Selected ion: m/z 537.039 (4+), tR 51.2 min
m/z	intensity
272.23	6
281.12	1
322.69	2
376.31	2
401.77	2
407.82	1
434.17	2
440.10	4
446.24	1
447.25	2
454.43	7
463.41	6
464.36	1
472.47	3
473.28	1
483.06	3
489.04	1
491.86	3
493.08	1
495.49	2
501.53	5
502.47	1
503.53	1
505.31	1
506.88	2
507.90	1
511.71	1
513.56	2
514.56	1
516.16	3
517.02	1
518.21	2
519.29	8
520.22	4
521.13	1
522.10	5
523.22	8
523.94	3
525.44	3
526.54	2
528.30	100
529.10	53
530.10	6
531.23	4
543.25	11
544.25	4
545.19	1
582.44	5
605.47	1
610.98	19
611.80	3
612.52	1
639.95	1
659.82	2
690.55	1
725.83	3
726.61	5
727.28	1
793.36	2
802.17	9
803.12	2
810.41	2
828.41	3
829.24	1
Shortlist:
  [TMT6plex]-RGPHALQSSGPPSTPSSPR: 99%
Formula: C88[13C]4H150N29[15N]O29
Theoretical neutral mass: 2144.1290 Da
Source protein: Transcription factor HIVEP2 (HIVEP2, P31629)
Location: 2285-2303
Precursor neutral mass: 2144.127 Da
Peak labels: y5 at 543.25, y8 at 828.41, y9++ at 463.41, y10++ at 491.86, b9++ at 582.44, b10++ at 610.98, b14++ at 802.17, b3-NH3 at 523.22, y5 M+1 at 544.25, y8 M+1 at 829.24

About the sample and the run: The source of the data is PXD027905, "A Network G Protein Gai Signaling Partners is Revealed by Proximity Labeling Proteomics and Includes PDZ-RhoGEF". Organism of origin: Homo sapiens. The peptides result from digestion with trypsin. Instrument: Orbitrap Fusion (fragmentation by CID). Fragments were measured at unit resolution, so match them within 0.5 m/z.